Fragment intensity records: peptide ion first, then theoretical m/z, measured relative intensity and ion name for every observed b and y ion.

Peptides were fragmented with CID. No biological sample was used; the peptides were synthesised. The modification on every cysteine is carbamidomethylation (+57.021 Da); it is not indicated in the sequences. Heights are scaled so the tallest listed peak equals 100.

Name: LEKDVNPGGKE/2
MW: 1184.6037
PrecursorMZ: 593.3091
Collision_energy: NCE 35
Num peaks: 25
243.1339 8 b(2)
244.1292 2 y(5)++
276.1554 3 y(2)
333.1768 4 y(3)
371.2289 3 b(3)
390.1983 5 y(4)
398.7136 2 b(7)++
408.1983 2 y(8)++
455.7351 3 b(9)++
472.2458 100 y(9)++
486.2558 17 b(4)
487.2511 81 y(5)
519.7825 10 b(10)++
536.7671 18 y(10)++
585.3243 14 b(5)
601.2940 13 y(6)
699.3672 41 b(6)
700.3624 35 y(7)
796.4199 9 b(7)
815.3893 44 y(8)
853.4414 7 b(8)
910.4629 12 b(9)
943.4843 28 y(9)
1038.5579 4 b(10)
1072.5270 1 y(10)

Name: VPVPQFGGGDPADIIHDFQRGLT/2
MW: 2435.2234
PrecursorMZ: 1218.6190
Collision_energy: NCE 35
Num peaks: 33
574.3307 1 y(5)
668.3766 2 b(6)
721.3992 15 y(6)
725.3981 1 b(7)
741.8886 2 y(13)++
827.9128 1 y(15)++
836.4261 9 y(7)
856.4235 1 y(16)++
954.4680 55 b(10)
958.4685 4 y(18)++
973.4850 20 y(8)
1071.0242 98 y(20)++
1074.0371 7 b(20)++
1086.5691 12 y(9)
1102.5479 3 b(21)++
1120.5583 9 y(21)++
1122.5579 2 b(12)
1159.0898 36 b(22)++
1169.0847 9 y(22)++
1199.6531 23 y(10)
1237.5848 9 b(13)
1314.6801 5 y(11)
1350.6688 3 b(14)
1463.7529 5 b(15)
1482.7699 100 y(13)
1597.7969 2 y(14)
1600.8118 6 b(16)
1654.8184 2 y(15)
1711.8398 3 y(16)
1715.8387 7 b(17)
1768.8613 7 y(17)
1915.9297 4 y(18)
1990.9657 1 b(19)

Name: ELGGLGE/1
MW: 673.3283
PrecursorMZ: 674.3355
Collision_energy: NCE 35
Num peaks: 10
205.0819 5 y(2)
243.1339 2 b(2)
300.1554 5 b(3)
318.1660 8 y(3)
357.1768 17 b(4)
375.1874 12 y(4)
432.2089 56 y(5)
470.2609 100 b(5)
527.2824 51 b(6)
545.2930 7 y(6)

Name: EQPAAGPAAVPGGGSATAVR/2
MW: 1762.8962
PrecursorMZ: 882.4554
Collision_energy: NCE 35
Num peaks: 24
426.1983 1 b(4)
486.2671 1 y(11)++
497.2354 6 b(5)
517.3093 2 y(5)
554.2569 5 b(6)
605.8306 2 y(14)++
634.3413 2 y(15)++
669.8599 2 y(16)++
705.3784 3 y(17)++
718.3842 2 y(8)
722.3468 2 b(8)
753.9048 92 y(18)++
775.4057 18 y(9)
793.3839 8 b(9)
872.4584 100 y(10)
892.4523 14 b(10)
971.5269 18 y(11)
1042.5640 6 y(12)
1210.6538 18 y(14)
1247.6014 1 b(15)
1267.6753 19 y(15)
1338.7124 6 y(16)
1506.8024 3 y(18)
1589.7919 2 b(19)

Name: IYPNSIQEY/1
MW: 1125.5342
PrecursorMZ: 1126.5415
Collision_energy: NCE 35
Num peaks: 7
439.1823 2 y(3)
575.2824 1 b(5)
688.3665 12 b(6)
816.4250 8 b(7)
850.3941 100 y(7)
945.4677 20 b(8)
1013.4575 2 y(8)